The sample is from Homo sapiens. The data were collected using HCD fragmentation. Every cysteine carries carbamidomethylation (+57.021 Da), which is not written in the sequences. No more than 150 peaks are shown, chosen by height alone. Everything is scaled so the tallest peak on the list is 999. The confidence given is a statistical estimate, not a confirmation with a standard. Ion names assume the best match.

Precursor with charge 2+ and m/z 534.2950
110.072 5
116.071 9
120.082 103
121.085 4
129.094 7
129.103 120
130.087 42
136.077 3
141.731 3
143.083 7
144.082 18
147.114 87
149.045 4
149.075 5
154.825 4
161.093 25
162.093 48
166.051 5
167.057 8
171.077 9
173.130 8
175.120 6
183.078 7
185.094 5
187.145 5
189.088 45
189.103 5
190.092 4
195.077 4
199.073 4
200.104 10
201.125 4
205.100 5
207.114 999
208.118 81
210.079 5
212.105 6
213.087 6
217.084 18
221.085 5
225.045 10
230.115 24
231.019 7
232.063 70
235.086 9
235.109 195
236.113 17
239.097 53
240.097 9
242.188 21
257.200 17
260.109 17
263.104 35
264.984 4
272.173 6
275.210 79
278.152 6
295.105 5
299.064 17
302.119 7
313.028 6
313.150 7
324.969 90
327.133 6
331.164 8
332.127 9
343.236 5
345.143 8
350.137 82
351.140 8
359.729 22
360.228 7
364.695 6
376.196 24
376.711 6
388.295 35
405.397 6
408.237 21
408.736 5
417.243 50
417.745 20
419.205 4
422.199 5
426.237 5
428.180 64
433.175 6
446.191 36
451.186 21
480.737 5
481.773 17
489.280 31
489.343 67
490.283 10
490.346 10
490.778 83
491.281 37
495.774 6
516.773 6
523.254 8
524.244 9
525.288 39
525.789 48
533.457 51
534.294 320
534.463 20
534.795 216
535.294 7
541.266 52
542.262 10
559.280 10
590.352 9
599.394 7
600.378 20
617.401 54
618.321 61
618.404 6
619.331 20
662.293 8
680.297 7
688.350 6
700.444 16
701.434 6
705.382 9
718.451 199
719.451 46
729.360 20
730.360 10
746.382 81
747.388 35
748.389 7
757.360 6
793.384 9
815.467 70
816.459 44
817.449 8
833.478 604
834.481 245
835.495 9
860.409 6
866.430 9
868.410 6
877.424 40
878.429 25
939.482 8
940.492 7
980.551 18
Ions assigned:
ion	m/z
y1 +K	147.114
y2 +K	275.210
y3 +L	388.295
y4 +T	489.343
y5 +Q	617.401
y6 +T	718.451
y6^2	359.729
y7 +D	833.478
y7^2	417.243
y8 +F	980.551
y8^2	490.778
b2 +SF	235.109
b3 +D	350.137
b4 +T	451.186
b6 +QT	680.297
b7 +L	793.384
y1-H2O	129.103
y1-NH3	130.087
y2-H2O	257.200
y5-H2O	599.394
y5-NH3	600.378
y6-H2O	700.444
y7-H2O	815.467
y7-NH3	816.459
y7-H2O^2	408.237
y8-H2O^2	481.773
b3-H2O	332.127
b4-H2O	433.175
a2	207.114
precursor-H2O^2	525.288
precursor^2	534.294
int DT-CO	189.088
int DT-H2O	199.073
int TQ-H2O	212.105
int DT	217.084
int TQ	230.115
int LK	242.188
int FD	263.104
int DTQ-H2O	327.133
int TQT	331.164
int TLK	343.236
int DTQ	345.143
int DTQT	446.191
imm F	120.082
imm F+i	121.085
int DT-CO+i	190.092
a2+i	208.118
b2+i	236.113
b3+i	351.140
y6^2+i	360.228
y7-H2O^2+i	408.736
y7^2+i	417.745
y4+i	490.346
y8^2+i	491.281
precursor-H2O^2+i	525.789
precursor^2+i	534.795
precursor^2+2i	535.294
y5+i	618.404
y6+i	719.451
y7+i	834.481
Potential peptides: {"SFDTQTLKK": 0.99}
Mods: none | Elemental formula: C47H78N12O16 | Intensity explained: 77% | Cleavages seen: 8 of 8 | Precursor neutral mass: 1066.575 Da